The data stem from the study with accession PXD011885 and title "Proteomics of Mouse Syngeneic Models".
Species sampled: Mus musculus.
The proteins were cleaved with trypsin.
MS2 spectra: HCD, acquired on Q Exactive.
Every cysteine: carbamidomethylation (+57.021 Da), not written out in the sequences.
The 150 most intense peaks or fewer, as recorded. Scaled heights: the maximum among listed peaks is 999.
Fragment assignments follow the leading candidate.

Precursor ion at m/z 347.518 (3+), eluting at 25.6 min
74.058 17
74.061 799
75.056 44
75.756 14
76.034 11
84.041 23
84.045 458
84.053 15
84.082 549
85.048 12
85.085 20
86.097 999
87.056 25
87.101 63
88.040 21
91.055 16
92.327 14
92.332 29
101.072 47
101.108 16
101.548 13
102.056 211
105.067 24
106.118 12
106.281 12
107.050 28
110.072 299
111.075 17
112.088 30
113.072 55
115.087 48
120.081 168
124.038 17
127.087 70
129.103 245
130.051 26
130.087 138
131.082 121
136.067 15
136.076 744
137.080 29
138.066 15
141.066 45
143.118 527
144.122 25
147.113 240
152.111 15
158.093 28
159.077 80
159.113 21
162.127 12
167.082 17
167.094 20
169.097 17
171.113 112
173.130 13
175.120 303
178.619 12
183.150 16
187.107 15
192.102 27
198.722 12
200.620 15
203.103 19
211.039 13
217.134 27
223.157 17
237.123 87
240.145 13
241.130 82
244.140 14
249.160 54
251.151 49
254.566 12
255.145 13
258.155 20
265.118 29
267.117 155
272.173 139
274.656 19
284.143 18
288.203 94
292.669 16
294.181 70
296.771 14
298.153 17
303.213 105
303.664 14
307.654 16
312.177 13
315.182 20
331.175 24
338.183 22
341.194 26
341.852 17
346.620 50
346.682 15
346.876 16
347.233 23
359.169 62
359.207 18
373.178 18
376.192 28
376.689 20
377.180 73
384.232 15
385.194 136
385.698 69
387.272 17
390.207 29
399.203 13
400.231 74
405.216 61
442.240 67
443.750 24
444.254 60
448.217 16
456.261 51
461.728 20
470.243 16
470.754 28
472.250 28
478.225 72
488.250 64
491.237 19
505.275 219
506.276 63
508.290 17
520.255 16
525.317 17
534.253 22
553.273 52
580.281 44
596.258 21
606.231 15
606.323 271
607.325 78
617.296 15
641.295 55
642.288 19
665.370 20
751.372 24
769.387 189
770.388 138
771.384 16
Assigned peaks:
147.11,y1 +K
74.06,y1^2
303.21,y2 +R
152.11,y2^2
505.28,y4 +SD
606.32,y5 +T
303.66,y5^2
769.39,y6 +Y
385.19,y6^2
159.08,b2 +TG
129.10,y1-18
130.09,y1-17
400.23,y3-18
200.62,y3-18^2
488.25,y4-17
751.37,y6-18
376.19,y6-18^2
141.07,b2-18
131.08,a2
143.12,int(GI-28)
171.11,int(GI)
237.12,int(YT-28)
265.12,int(YT)
359.17,int(SDR)
84.08,imm(K-17)
86.10,imm(L/I)
88.04,imm(D)
101.11,imm(K)
112.09,imm(R-17)
136.08,imm(Y)
85.09,imm(K-17) M+1
87.10,imm(L/I) M+1
137.08,imm(Y) M+1
144.12,int(GI-28) M+1
385.70,y6^2 M+1
506.28,y4 M+1
607.33,y5 M+1
770.39,y6 M+1
Hits:
1) TGIYTSDRK - 0.99
Theoretical neutral mass: 1039.5298 Da
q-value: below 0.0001
Taxon: Mus musculus
Neutral mass: 1039.532 Da
Order not shown by the fragments: T1-G2, S6-D7